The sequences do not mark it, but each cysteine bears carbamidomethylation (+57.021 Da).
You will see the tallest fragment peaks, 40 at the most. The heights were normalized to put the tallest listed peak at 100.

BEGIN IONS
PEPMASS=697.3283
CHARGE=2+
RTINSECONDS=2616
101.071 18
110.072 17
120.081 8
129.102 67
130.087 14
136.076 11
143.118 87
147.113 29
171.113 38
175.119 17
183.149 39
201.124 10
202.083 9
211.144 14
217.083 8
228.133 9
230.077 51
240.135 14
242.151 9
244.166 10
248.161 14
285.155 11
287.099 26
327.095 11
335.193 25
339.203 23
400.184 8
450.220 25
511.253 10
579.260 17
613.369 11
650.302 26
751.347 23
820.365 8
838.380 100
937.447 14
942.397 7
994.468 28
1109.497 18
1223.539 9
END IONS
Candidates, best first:
- GLNDGVSTAEDSTK - 0.99
Theoretical neutral mass: 1392.6369 Da
Precursor mass error: +3.7 ppm
Backbone bonds with an ion: 12 of 13
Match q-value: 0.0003
Order taken from the database: G1-L2
Fragment annotation: y1-H2O at 129.102, y1-NH3 at 130.087, a2 at 143.118, y1 at 147.113, b2 at 171.113, internal ND-CO at 202.083, internal LN at 228.133, internal ND at 230.077, y2 at 248.161, b3 at 285.155, internal NDG at 287.099, y3 at 335.193, b4 at 400.184, y4 at 450.220, y5 at 579.260, y6 at 650.302, y7 at 751.347, y8-H2O at 820.365, y8 at 838.380, y9 at 937.447, y10 at 994.468, y11 at 1109.497, y12 at 1223.539

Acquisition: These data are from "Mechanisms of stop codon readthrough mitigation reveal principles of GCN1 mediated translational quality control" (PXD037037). The study covers Caenorhabditis elegans and Homo sapiens. Proteolytic enzyme: trypsin. For these measurements the instrument was Q Exactive HF and fragmentation was done by HCD.